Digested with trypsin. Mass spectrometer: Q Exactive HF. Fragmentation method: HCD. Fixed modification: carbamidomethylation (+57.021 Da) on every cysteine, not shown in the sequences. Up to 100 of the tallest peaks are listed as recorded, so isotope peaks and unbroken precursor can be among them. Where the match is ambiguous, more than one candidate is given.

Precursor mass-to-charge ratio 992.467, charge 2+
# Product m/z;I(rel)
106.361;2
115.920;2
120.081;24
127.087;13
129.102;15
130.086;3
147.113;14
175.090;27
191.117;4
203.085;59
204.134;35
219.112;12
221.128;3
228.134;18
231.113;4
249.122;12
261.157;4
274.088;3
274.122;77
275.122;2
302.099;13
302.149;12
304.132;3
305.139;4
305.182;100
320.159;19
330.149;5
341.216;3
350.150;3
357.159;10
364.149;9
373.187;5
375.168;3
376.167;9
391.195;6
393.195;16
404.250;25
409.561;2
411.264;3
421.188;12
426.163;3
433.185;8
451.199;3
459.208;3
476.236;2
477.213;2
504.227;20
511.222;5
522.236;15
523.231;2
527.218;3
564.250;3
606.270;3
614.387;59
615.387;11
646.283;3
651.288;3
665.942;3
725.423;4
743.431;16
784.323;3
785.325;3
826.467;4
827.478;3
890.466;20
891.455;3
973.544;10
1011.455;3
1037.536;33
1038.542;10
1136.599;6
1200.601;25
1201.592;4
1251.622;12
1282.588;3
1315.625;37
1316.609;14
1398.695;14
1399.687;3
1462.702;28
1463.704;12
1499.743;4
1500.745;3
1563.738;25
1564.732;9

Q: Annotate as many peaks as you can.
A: 120.081 Imm-F, 129.102 y(1)-H2O, 130.086 y(1)-NH3, 147.113 y(1), 175.090 a(2), 191.117 int. AF-CO, 203.085 b(2), 204.134 y(2), 219.112 int. AF, 221.128 int. FT-CO, 231.113 int. FT-H2O, 249.122 int. FT, 274.122 b(3), 275.122 b(3) 13C, 302.149 int. AFT-H2O, 305.182 y(3), 320.159 int. AFT, 350.150 int. MAF, 364.149 int. TFD, 393.195 a(4), 404.250 y(4), 421.188 b(4), 426.163 int. FDY, 451.199 int. MAFT, 504.227 b(5)-H2O, 511.222 int. FTFD, 522.236 b(5), 614.387 y(6), 615.387 y(6) 13C, 725.423 y(7)-H2O, 743.431 y(7), 826.467 y(8)-CH4SO, 827.478 y(8)-CH4SO 13C, 890.466 y(8), 1037.536 y(9), 1038.542 y(9) 13C, 1136.599 y(10)-CH4SO, 1200.601 y(10), 1251.622 y(11)-CH4SO, 1315.625 y(11), 1398.695 y(12)-CH4SO, 1399.687 y(12)-CH4SO 13C, 1462.702 y(12), 1463.704 y(12) 13C, 1499.743 y(13)-CH4SO, 1500.745 y(13)-CH4SO 13C, 1563.738 y(13), 1564.732 y(13) 13C

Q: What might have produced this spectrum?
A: AMAFTFDYFM[Oxidation]EPLVTGK, firm

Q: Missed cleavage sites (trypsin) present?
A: It has none.

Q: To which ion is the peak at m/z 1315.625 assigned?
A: Ion: y(11). m/z: 1315.625. Corresponds to the last 11 residues (DYFMEPLVTGK), charge 1+.

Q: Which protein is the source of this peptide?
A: Beta-glucosidase 13 (BGLU13, Q9LU02), residues 291 to 307 (not unique: other genes encoding it, 12).

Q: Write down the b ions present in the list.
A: b2, b3, b4 and b5.